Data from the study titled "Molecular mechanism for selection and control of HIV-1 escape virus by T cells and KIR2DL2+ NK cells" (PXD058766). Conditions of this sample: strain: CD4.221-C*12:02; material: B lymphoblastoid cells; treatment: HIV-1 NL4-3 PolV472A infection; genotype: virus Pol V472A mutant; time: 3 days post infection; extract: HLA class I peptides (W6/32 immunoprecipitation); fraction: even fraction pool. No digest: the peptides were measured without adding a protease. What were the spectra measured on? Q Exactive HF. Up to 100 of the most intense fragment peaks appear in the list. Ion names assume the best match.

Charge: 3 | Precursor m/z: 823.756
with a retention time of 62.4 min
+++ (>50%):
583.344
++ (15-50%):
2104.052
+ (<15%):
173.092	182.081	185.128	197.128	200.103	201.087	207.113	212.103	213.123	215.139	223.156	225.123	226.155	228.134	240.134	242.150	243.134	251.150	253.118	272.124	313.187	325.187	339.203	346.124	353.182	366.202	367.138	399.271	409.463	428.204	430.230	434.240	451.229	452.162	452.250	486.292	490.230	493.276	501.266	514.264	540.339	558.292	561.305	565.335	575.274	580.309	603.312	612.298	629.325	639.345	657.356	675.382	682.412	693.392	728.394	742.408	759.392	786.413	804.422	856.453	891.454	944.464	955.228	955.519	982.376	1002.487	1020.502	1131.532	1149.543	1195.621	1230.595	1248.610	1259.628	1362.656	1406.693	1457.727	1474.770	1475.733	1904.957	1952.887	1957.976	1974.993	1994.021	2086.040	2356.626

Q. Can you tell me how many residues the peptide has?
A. The peptide is 22 residues long.

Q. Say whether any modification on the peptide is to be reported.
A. No modifications to list.

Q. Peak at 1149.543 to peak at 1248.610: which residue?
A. Taking the difference yields 99.067, in agreement with valine (V), residue mass 99.068.

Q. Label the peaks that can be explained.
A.
| m/z | ion |
|---|---|
| 2104.052 | b19 |
| 182.081 | y1 |
| 1904.957 | b17 |
| 1475.733 | b13 |
| 253.118 | y2 |
| 2086.040 | b19-H2O |
| 1149.543 | b10 |
| 1248.610 | b11 |
| 804.422 | b7 |
| 657.356 | b6 |
| 1020.502 | b9 |
| 1457.727 | b13-H2O |
| 1131.532 | b10-H2O |
| 786.413 | b7-H2O |
| 1957.976 | b18-H2O |
| 575.274 | b10++ |
| 944.464 | b17-NH3++ |
| 639.345 | b6-H2O |
| 1002.487 | b9-H2O |
| 353.182 | b3-H2O |
| 434.240 | int. KSAF |
| 366.202 | y3 |
| 1362.656 | b12 |
| 430.230 | int. KTAE |
| 1230.595 | b11-H2O |
| 272.124 | int. AEA |
| 346.124 | int. SEE |
| 243.134 | b2 |
| 215.139 | a2 |
| 313.187 | int. AQL |
| 891.454 | b8 |
| 225.123 | b2-H2O |

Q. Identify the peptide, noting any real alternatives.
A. ELQKSAFSEEVNIKTAEAQLAY
How sure: secure

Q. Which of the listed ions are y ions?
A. y1, y2 and y3.

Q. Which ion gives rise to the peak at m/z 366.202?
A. m/z 366.202 represents y3, namely the last 3 residues (LAY), charge 1+.

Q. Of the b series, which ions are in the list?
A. b2, b6, b7, b8, b9, b10, b11, b12, b13, b17 and b19.

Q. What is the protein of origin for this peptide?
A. Flotillin-2 (FLOT2, Q14254, Homo sapiens), residues 220 to 241.